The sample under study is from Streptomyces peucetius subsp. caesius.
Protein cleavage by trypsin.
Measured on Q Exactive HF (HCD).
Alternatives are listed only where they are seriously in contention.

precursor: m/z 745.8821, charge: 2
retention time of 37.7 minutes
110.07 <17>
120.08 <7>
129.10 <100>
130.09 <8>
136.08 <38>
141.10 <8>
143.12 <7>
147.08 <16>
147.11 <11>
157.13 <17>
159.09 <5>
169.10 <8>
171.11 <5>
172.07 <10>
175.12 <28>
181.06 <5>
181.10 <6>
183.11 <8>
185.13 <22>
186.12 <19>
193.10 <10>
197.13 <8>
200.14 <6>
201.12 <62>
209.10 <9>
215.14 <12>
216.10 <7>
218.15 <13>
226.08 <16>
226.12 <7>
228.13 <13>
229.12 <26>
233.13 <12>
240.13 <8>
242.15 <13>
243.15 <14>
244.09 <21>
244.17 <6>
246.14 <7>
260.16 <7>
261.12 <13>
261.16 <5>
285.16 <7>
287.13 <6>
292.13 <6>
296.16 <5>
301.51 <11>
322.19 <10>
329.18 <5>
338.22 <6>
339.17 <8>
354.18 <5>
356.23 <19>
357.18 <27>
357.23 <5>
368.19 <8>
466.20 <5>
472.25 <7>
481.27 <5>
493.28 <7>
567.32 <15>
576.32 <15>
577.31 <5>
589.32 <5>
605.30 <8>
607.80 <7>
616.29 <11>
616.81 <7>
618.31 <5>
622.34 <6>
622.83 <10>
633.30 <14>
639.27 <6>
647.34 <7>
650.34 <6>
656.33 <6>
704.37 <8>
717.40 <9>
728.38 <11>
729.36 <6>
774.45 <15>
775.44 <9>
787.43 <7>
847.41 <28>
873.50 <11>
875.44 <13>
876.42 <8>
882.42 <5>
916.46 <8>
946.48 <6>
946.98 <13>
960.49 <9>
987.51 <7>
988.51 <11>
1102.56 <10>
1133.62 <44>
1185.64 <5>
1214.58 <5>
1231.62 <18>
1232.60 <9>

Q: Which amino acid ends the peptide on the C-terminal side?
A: Glycine (G)

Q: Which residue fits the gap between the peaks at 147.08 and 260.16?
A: Peak-to-peak difference 113.08; matches leucine or isoleucine (L/I), residue mass 113.08.

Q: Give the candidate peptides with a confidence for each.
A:
1. GGKIGYQGNINELAG	0.99

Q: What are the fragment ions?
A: 136.08 Imm-Y, 356.23 b4, 1231.62 b12, 147.08 y2, 576.32 b6, 243.15 b3, 242.15 y3-18, 875.44 b9, 1102.56 b11, 260.16 y3, 607.80 b12-17^2, 226.12 b3-17, 338.22 b4-18, 1214.58 b12-17

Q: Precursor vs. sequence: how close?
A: Calculated m/z 745.8835 implies an error of -1.9 ppm.

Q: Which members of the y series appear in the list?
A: y2 and y3.

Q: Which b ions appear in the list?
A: b3, b4, b6, b9, b11 and b12.